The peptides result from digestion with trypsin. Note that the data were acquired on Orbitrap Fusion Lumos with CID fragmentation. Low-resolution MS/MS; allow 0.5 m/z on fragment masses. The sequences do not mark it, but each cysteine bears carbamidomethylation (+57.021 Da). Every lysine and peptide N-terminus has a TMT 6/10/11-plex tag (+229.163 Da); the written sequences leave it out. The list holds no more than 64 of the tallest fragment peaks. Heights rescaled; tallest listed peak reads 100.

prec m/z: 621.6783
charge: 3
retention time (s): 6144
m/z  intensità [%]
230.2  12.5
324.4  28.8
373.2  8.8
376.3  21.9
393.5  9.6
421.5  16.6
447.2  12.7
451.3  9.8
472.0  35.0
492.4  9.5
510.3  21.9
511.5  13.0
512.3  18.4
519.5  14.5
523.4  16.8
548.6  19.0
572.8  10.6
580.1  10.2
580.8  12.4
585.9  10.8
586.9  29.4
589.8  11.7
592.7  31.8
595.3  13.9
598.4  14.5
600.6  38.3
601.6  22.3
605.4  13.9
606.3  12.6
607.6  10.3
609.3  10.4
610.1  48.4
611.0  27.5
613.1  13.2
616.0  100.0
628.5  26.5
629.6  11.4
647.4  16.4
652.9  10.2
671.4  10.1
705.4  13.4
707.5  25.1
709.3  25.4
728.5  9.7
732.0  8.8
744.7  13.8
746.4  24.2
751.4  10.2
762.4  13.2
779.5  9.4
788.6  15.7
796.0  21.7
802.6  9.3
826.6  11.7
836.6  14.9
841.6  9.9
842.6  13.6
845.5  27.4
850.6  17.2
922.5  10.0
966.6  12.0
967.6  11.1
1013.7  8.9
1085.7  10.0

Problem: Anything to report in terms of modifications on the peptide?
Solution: No, there is none to report.

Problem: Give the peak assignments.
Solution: 373.2 = y3, 510.3 = y4, 647.4 = y5, 324.4 = y5++, 762.4 = y6, 966.6 = y8, 519.5 = y9++, 628.5 = b3, 826.6 = b5, 707.5 = b4-H2O, 600.6 = a3, 616.0 = precursor-H2O+++, 629.6 = b3 isotope

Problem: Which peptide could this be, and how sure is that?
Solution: {"VWLPTAGFDHHVVR": "95%"}